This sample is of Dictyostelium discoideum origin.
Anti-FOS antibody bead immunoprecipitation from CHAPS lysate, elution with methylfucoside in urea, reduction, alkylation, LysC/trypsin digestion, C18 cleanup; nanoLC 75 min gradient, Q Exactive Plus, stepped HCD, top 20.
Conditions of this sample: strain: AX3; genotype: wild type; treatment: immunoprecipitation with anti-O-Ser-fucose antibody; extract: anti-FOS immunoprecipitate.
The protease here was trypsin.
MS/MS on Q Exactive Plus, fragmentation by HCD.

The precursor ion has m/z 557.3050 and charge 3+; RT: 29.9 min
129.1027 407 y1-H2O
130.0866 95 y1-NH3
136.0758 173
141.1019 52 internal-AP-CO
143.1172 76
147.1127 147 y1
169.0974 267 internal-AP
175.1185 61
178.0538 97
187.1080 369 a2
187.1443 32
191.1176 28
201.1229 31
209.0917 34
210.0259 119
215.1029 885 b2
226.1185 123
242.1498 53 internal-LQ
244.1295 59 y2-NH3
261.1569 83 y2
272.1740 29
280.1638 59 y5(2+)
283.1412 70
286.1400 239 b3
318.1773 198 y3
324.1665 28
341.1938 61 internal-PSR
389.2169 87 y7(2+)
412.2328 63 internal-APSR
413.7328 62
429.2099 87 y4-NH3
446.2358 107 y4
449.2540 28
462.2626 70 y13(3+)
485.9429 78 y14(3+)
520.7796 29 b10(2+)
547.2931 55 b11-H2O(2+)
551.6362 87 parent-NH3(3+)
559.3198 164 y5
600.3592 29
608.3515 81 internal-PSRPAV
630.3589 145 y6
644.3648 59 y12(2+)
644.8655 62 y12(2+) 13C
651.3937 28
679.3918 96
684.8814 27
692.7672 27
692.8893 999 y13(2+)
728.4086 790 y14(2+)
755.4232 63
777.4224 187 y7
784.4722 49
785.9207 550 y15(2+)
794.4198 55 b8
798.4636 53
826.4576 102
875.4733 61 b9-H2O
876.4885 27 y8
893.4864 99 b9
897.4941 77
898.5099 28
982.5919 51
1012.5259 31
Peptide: VDAPSRPAVFALQGNK
Probability correct: 99%
PTMs: none
Monoisotopic mass: 1668.8948 Da
Mass error: -0.9 ppm
Matched intensity: 81%
Bonds covered: 12 of 15
Source protein: Adenylyl cyclase-associated protein (cap, P54654)
Residues: 301-316
Observed mass: 1668.893 Da